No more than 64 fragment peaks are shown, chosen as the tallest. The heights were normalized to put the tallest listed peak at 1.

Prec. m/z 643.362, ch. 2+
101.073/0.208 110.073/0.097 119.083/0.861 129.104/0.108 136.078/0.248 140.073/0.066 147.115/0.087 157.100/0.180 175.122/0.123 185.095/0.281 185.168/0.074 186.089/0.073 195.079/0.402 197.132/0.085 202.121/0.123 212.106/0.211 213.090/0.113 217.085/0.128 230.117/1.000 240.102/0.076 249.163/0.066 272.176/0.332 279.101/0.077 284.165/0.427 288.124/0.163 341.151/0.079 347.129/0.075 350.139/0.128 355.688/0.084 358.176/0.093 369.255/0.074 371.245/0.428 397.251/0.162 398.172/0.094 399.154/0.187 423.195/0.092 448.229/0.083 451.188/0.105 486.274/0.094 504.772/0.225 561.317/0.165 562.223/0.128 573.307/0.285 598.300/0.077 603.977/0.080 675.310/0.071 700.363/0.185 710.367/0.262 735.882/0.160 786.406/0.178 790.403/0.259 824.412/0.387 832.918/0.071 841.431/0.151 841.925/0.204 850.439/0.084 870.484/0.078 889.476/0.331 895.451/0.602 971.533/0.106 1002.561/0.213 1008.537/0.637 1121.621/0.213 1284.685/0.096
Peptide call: SPVIVTEDANIK, probability 99%
PTMs: none
Theoretical neutral mass: 1284.6925 Da
Cleavages seen: 5 of 11
Observed mass: 1284.709 Da
Order not shown by the fragments: S1-P2, T6-I11
Assigned peaks: 284.165: b3, 889.476: y8, 185.095: b2, 790.403: y7, 1002.561: y9, 157.100: a2, 397.251: b4, 129.104: y1-18, 147.115: y1, 369.255: a4
Further peaks fit a co-eluting peptide: TQQTADYILANHSDVPR (3+), giving 175.122: y1, 230.117: b2, 272.176: y2, 358.176: b3, 371.245: y3, 486.274: y4, 573.307: y5, 710.367: y6, 824.412: y7, 895.451: y8, 1008.537: y9, 1121.621: y10, 1284.685: y11

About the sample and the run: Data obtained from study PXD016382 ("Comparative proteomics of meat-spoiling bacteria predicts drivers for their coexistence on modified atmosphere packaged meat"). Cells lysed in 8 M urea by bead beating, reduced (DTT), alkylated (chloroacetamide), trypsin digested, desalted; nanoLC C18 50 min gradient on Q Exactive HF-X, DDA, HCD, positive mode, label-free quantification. The sample: material: bacterial cells; medium: meat simulation medium; time: exponential growth phase. Enzyme: trypsin. For these measurements the instrument was Q Exactive HF-X and fragmentation was done by HCD.